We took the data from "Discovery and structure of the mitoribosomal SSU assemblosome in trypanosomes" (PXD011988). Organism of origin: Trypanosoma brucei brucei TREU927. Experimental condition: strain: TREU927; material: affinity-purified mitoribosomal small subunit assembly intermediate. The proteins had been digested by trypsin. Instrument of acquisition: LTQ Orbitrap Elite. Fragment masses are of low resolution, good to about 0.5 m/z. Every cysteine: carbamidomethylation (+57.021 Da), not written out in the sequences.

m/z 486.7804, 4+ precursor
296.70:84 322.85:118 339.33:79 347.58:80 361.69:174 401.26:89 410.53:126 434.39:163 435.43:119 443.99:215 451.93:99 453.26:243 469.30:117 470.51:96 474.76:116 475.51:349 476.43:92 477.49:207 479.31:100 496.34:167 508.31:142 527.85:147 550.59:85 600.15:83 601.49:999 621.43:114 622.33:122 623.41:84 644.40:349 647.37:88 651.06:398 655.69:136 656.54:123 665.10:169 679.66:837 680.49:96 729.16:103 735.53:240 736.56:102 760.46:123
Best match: RPTKPIPTYFVGVANVGK, probability 90%
Modified residues: none
Elemental formula: C91H146N24O23
Error: -3.5 ppm
Bonds covered: 4 of 17
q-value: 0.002
Protein: Uncharacterized protein (Tb06.4M18.770, Q584S1)
Location: 538-555
Order taken from the database: R1-F10, A14-K18
Peak annotations: 322.85 y7^2+, 601.49 b10^2+, 644.40 y7, 651.06 b11^2+, 679.66 b12^2+, 729.16 b13^2+